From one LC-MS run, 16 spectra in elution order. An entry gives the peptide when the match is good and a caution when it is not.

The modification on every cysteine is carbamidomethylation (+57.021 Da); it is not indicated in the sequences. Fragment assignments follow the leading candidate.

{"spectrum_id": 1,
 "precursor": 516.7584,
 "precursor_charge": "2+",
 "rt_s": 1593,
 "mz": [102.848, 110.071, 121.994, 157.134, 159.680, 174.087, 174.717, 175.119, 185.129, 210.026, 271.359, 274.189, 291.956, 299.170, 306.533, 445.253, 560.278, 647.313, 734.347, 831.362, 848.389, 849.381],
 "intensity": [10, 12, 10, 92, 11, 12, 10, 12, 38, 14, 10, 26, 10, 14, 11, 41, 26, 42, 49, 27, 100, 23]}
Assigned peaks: 175.119 is y(1) +R, 445.253 is y(4) +GVN, 560.278 is y(5) +N[Deamidated], 647.313 is y(6) +S, 734.347 is y(7) +S, 848.389 is y(8) +N, 185.129 is b(2) +AL, 299.170 is b(3) +N, 831.362 is y(8)-NH3, 157.134 is a(2)
ID: ALNSSN[Deamidated]GVNR
How sure: confident

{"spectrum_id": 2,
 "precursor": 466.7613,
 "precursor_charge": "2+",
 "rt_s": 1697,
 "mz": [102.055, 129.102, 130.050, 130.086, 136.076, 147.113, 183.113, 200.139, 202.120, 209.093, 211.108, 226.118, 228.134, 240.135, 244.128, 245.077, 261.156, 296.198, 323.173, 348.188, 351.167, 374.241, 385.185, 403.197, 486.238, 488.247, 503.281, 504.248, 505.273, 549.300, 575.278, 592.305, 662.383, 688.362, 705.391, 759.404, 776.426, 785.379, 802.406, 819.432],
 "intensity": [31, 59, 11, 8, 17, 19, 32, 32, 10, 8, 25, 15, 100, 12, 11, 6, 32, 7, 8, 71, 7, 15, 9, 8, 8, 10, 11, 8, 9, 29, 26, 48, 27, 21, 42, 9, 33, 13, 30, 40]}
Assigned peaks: 147.113 is y(1) +K, 261.156 is y(2) +N, 348.188 is y(3) +S, 505.273 is y(4) +R[Deamidated], 592.305 is y(5) +S, 705.391 is y(6) +I, 819.432 is y(7) +N, 228.134 is b(2) +IN, 129.102 is y(1)-H2O, 130.086 is y(1)-NH3, 244.128 is y(2)-NH3, 488.247 is y(4)-NH3, 575.278 is y(5)-NH3, 688.362 is y(6)-NH3, 802.406 is y(7)-NH3, 211.108 is b(2)-NH3, 200.139 is a(2)
ID: INISR[Deamidated]SNK
How sure: fairly confident

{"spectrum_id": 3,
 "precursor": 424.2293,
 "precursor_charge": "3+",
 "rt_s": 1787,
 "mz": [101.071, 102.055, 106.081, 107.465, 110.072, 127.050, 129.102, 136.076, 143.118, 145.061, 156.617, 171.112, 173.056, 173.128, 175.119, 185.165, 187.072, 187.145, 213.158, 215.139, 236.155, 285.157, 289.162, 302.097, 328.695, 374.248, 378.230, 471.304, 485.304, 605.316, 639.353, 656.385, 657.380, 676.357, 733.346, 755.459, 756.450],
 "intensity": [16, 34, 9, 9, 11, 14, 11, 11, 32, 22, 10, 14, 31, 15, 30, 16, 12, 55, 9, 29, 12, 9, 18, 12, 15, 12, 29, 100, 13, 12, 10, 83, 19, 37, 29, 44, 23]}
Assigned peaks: 175.119 is y(1) +R, 374.248 is y(3) +AK, 471.304 is y(4) +P, 236.155 is y(4)²⁺, 656.385 is y(6) +GQ, 328.695 is y(6)²⁺, 755.459 is y(7) +V, 378.230 is y(7)²⁺, 173.056 is b(2) +DG, 302.097 is b(3) +E, 639.353 is y(6)-NH3, 145.061 is a(2), 185.165 is internal LV-CO, 187.072 is internal GE, 187.145 is internal TL-CO, 213.158 is internal LV, 215.139 is internal TL, 285.157 is internal VGQ, 101.071 is imm(Q), 102.055 is imm(E)
ID: DGETLVGQPAKR
How sure: confident

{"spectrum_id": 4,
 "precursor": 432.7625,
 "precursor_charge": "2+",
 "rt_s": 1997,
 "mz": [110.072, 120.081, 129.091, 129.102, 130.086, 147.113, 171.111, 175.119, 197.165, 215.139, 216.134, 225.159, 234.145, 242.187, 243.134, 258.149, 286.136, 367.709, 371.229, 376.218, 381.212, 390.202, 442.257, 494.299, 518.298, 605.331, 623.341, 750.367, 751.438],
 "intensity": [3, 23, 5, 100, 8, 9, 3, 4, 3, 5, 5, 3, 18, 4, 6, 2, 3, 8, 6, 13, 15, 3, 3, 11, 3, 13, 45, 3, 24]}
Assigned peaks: 147.113 is y(1) +K, 234.145 is y(2) +S, 381.212 is y(3) +F, 494.299 is y(4) +L, 623.341 is y(5) +E, 751.438 is y(6) +K, 376.218 is y(6)²⁺, 242.187 is b(2) +LK, 371.229 is b(3) +E, 129.102 is y(1)-H2O, 130.086 is y(1)-NH3, 216.134 is y(2)-H2O, 605.331 is y(5)-H2O, 367.709 is y(6)-NH3²⁺, 225.159 is b(2)-NH3, 215.139 is internal EL-CO, 243.134 is internal EL, 390.202 is internal ELF, 518.298 is internal KELF, 120.081 is imm(F)
ID: LKELFSK
How sure: fairly confident

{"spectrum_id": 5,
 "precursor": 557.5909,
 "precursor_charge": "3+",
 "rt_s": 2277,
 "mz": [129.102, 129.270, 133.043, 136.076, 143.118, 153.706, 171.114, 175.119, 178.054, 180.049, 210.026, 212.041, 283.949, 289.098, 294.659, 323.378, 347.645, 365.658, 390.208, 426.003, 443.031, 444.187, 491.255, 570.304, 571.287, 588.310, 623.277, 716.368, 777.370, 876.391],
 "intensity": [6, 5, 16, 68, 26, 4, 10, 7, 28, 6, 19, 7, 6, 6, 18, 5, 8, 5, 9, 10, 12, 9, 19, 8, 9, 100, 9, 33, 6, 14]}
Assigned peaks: 175.119 is y(1) +R, 390.208 is y(3) +SQ, 491.255 is y(4) +T, 588.310 is y(5) +P, 294.659 is y(5)²⁺, 716.368 is y(7) +GA, 876.391 is y(8) +C, 171.114 is b(2) +GL, 570.304 is y(5)-H2O, 571.287 is y(5)-NH3, 777.370 is b(8)-H2O, 143.118 is a(2), 289.098 is internal CGA, 133.043 is imm(C(cam)), 136.076 is imm(Y)
ID: GLYGGPSYCGAPTSQR
How sure: fairly confident

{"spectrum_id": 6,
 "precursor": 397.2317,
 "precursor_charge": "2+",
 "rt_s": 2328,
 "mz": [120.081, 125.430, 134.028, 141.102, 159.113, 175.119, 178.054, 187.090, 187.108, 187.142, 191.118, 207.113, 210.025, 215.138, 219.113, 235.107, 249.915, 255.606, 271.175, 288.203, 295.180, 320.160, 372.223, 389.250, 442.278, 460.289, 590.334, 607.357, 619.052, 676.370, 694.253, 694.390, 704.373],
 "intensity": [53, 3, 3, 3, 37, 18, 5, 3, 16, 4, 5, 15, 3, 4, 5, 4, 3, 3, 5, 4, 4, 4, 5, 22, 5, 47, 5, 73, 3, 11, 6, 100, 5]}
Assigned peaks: 175.119 is y(1) +R, 288.203 is y(2) +I, 389.250 is y(3) +T, 460.289 is y(4) +A, 607.357 is y(5) +F, 694.390 is y(6) +S, 187.108 is b(2) +VS, 271.175 is y(2)-NH3, 372.223 is y(3)-NH3, 442.278 is y(4)-H2O, 590.334 is y(5)-NH3, 295.180 is y(5)-H2O²⁺, 676.370 is y(6)-H2O, 159.113 is a(2), 187.142 is internal TI-CO, 191.118 is internal FA-CO, 207.113 is internal SF-CO, 215.138 is internal TI, 219.113 is internal FA, 235.107 is internal SF, 320.160 is internal FAT, 120.081 is imm(F)
ID: VSFATIR
How sure: confident

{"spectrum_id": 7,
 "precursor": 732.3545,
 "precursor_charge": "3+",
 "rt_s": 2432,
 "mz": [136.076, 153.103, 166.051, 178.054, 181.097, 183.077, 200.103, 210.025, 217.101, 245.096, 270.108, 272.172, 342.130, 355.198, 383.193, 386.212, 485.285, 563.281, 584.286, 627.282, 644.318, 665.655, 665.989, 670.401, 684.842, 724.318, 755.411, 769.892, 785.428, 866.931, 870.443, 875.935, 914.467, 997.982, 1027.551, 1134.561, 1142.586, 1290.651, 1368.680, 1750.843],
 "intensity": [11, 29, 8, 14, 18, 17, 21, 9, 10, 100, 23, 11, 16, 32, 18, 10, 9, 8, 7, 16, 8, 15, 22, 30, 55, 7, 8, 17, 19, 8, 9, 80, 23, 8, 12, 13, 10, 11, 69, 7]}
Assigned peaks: 272.172 is y(2) +PR, 386.212 is y(3) +N, 485.285 is y(4) +V, 670.401 is y(6) +GK, 785.428 is y(7) +D, 914.467 is y(8) +E, 1027.551 is y(9) +I, 1142.586 is y(10) +D, 1368.680 is y(12) +PE, 684.842 is y(12)²⁺, 769.892 is y(14)²⁺ +GL, 1750.843 is y(16) +PD, 875.935 is y(16)²⁺, 997.982 is y(18)²⁺ +PM[Oxidation], 665.655 is y(18)³⁺, 200.103 is b(2) +AQ, 563.281 is y(10)-NH3²⁺, 866.931 is y(16)-H2O²⁺, 183.077 is b(2)-NH3, 217.101 is internal PM[Oxidation]-CO, 245.096 is internal PM[Oxidation], 270.108 is internal PDG, 342.130 is internal PED, 383.193 is internal PDGL, 627.282 is internal PM[Oxidation]PDGL, 665.989 is y(18)³⁺ iso1
ID: AQPM[Oxidation]PDGLPEDIEDGKVNPR via the M+1 peak
How sure: confident

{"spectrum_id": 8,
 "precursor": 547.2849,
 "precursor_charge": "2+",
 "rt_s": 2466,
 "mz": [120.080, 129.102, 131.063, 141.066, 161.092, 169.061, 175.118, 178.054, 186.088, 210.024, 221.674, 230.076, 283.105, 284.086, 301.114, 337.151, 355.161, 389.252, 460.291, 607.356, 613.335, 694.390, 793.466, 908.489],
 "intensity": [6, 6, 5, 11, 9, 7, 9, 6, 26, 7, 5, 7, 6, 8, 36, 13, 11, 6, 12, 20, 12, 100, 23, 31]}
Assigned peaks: 175.118 is y(1) +R, 389.252 is y(3) +TI, 460.291 is y(4) +A, 607.356 is y(5) +F, 694.390 is y(6) +S, 793.466 is y(7) +V, 908.489 is y(8) +D, 186.088 is b(2) +AN, 301.114 is b(3) +D, 169.061 is b(2)-NH3, 283.105 is b(3)-H2O, 284.086 is b(3)-NH3, 230.076 is internal ND, 120.080 is imm(F)
ID: ANDVSFATIR
How sure: confident

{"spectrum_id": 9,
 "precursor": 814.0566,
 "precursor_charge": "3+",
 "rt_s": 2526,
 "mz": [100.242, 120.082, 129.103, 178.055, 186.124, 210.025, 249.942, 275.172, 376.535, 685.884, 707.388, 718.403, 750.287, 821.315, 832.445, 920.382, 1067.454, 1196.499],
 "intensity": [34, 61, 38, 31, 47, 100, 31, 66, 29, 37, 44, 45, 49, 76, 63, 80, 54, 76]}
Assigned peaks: 275.172 is y(3) +AGK, 718.403 is y(8), 750.287 is b(6), 821.315 is b(7) +A, 920.382 is b(8) +V, 1067.454 is b(9) +F, 1196.499 is b(10) +E, 129.103 is y(1)-H2O, 186.124 is y(2)-H2O, 120.082 is imm(F)
ID: NYGDHYAVFEPGTRN[Deamidated]TGTAIAGK
How sure: fairly confident
Close rivals: NYGDHYAVFEPGTRNTGTAIAGK via the M+1 peak - doubtful
The extra dalton could be deamidation or an isotope peak.

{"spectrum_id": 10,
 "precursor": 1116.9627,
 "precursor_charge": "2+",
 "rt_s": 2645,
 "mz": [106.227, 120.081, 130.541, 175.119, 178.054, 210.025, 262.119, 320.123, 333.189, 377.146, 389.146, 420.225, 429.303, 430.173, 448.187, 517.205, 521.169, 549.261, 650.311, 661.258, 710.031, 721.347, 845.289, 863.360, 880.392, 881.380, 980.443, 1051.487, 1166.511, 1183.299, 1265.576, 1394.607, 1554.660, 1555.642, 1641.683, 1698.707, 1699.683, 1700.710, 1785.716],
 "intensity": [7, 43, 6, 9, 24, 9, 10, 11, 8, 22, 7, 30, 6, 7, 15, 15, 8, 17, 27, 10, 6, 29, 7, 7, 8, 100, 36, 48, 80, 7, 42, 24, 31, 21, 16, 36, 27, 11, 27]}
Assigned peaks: 175.119 is y(1) +R, 333.189 is y(3) +GT, 420.225 is y(4) +S, 549.261 is y(5) +Q[Deamidated], 650.311 is y(6) +T, 721.347 is y(7) +A, 881.380 is y(8) +C, 980.443 is y(9) +V, 1051.487 is y(10) +A, 1166.511 is y(11) +D, 1265.576 is y(12) +V, 1394.607 is y(13) +E, 1554.660 is y(14) +C, 1641.683 is y(15) +S, 1698.707 is y(16) +G, 1785.716 is y(17) +S, 320.123 is b(3) +DGF, 377.146 is b(4) +G, 448.187 is b(5) +A, 863.360 is y(8)-H2O, 430.173 is b(5)-H2O, 517.205 is b(6)-H2O, 661.258 is b(8)-H2O, 262.119 is internal GFG, 389.146 is internal CEV, 120.081 is imm(F)
ID: DGFGASGSCEVDAVCATQ[Deamidated]SGTR
How sure: confident

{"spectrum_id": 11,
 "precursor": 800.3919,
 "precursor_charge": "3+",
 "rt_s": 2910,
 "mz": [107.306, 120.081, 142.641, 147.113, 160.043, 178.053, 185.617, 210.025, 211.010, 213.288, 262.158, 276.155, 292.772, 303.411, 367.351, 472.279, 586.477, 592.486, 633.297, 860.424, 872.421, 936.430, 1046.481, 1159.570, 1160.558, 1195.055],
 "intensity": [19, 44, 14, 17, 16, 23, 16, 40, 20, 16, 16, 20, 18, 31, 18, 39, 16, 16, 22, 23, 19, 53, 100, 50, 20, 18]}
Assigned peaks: 147.113 is y(1) +K, 276.155 is y(2) +E, 472.279 is y(4) +PV, 936.430 is y(8), 633.297 is b(5), 860.424 is b(7) +LN, 1046.481 is b(9) +AD, 1159.570 is b(10) +L, 120.081 is imm(F)
ID: ARFEELNADLFRSTM[Oxidation]EPVEK via the M+1 peak
How sure: fairly confident

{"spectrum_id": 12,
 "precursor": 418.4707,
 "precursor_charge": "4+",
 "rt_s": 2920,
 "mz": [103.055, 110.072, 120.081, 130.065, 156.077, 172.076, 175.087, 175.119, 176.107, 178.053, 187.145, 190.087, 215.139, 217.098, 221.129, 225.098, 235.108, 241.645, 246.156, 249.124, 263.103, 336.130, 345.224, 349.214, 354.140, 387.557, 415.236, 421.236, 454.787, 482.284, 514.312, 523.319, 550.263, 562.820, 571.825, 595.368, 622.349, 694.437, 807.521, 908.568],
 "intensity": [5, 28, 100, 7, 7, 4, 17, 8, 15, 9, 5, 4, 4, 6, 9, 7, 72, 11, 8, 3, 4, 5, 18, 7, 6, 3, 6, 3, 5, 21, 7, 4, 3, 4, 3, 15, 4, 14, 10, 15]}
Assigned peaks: 175.119 is y(1) +R, 246.156 is y(2) +A, 345.224 is y(3) +V, 482.284 is y(4) +H, 241.645 is y(4)²⁺, 595.368 is y(5) +L, 694.437 is y(6) +V, 807.521 is y(7) +L, 908.568 is y(8) +T, 454.787 is y(8)²⁺, 523.319 is y(9)²⁺ +H, 349.214 is y(9)³⁺, 387.557 is y(10)³⁺ +N[Deamidated], 421.236 is y(11)³⁺ +T, 263.103 is b(2) +DF, 514.312 is y(9)-H2O²⁺, 571.825 is y(10)-H2O²⁺, 622.349 is y(11)-H2O²⁺, 235.108 is a(2), 187.145 is internal TL-CO, 215.139 is internal TL, 221.129 is internal FT-CO, 249.124 is internal FT, 336.130 is internal TN[Deamidated]H-H2O, 354.140 is internal TN[Deamidated]H, 110.072 is imm(H), 120.081 is imm(F)
ID: DFFTN[Deamidated]HTLVLHVAR
How sure: fairly confident

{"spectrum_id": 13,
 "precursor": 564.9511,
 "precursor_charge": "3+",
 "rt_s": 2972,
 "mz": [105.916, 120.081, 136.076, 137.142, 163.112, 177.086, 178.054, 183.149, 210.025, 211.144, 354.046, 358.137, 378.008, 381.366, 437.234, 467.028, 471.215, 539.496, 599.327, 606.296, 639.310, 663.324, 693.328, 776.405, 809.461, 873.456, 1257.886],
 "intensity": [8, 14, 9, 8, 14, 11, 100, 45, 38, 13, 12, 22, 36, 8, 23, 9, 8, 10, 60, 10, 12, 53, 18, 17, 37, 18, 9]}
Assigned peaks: 606.296 is y(5), 663.324 is y(6) +G, 776.405 is y(7) +I, 873.456 is y(8) +P, 437.234 is y(8)²⁺, 358.137 is b(4), 471.215 is b(5) +I, 599.327 is y(6)-CH4SO, 809.461 is y(8)-CH4SO, 136.076 is imm(Y)
ID: N[Deamidated]GGQIYSVPIGGM[Oxidation]VQR
How sure: leaning

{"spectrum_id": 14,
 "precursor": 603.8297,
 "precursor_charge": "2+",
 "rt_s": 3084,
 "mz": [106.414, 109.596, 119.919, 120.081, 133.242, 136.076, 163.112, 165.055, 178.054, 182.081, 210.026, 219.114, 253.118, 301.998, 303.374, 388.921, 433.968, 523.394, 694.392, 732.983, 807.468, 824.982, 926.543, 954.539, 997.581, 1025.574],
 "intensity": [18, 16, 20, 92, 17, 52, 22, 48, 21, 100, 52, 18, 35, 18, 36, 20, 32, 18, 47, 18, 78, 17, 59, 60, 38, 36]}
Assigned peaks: 182.081 is y(1) +Y, 253.118 is y(2) +A, 694.392 is b(6), 807.468 is b(7) +L, 954.539 is b(8) +F, 1025.574 is b(9) +A, 926.543 is a(8), 997.581 is a(9), 219.114 is internal FA, 120.081 is imm(F), 136.076 is imm(Y)
ID: TPLRPELFAY
How sure: fairly confident

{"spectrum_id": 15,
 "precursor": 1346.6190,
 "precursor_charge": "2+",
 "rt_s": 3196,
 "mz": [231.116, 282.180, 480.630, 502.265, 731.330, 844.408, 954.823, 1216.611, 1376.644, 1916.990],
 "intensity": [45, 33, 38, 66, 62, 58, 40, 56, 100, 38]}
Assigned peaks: 502.265 is y(5), 731.330 is y(7) +NN[Deamidated], 844.408 is y(8) +L, 1216.611 is y(12), 1376.644 is y(13) +C, 231.116 is b(2) +MV
ID: MVFTSSADGGSYICTGTLLNN[Deamidated]GNSPK
How sure: tentative

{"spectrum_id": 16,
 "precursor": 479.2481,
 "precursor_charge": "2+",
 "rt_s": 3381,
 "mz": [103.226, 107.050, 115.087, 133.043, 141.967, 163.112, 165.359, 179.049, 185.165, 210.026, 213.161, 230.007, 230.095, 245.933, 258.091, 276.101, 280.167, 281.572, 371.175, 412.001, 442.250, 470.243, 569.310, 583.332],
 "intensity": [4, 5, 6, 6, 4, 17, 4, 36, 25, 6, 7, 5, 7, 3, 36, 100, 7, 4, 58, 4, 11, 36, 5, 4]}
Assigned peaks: 179.049 is y(1) +C, 276.101 is y(2) +P, 213.161 is b(2) +VL, 470.243 is b(4) +PC, 583.332 is b(5) +L, 258.091 is y(2)-H2O, 185.165 is a(2), 442.250 is a(4), 371.175 is internal LPC, 133.043 is imm(C(cam))
ID: VLPCLVPC
How sure: confident

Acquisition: enzyme=trypsin. Acquisition: HCD on Q Exactive.